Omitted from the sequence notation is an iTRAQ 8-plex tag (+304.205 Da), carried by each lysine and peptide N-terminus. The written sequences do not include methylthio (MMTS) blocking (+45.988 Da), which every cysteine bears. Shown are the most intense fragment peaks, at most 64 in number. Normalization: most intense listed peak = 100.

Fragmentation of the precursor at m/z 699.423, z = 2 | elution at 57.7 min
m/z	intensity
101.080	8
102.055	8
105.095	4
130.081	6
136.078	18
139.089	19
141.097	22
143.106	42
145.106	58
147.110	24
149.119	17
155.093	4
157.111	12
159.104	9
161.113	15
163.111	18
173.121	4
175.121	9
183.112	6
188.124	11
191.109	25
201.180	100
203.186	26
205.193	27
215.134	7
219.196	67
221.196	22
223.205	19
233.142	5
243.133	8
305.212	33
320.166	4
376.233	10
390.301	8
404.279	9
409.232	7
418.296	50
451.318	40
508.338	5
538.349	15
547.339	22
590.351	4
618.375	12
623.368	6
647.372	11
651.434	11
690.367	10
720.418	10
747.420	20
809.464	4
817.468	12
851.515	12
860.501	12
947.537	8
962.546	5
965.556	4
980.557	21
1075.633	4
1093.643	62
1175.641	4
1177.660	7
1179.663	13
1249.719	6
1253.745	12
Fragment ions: 102.055 E immonium; 305.212 tag ion; 390.301 a1; 418.296 b1; 451.318 y1; 538.349 y2; 547.339 b2; 618.375 b3; 651.434 y3; 747.420 b4; 851.515 y5; 860.501 b5; 947.537 b6; 962.546 y6-H2O; 980.557 y6
Interpretation: IEAELSK
Estimated probability: 0.99
Alternative assignments: none found
PTMs: only the fixed ones; Calculated monoisotopic mass: 1396.8387 Da; Explained intensity: 26%; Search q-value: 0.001; Precursor neutral mass: 1396.831 Da

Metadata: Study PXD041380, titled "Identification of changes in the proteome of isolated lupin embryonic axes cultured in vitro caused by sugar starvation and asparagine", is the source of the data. Species in the dataset: Lupinus albus and Lupinus mutabilis. The sample: material: embryonic axes; time: 96 h in vitro culture; medium: Heller medium. Proteins were proteolysed with trypsin. Spectra from Q Exactive.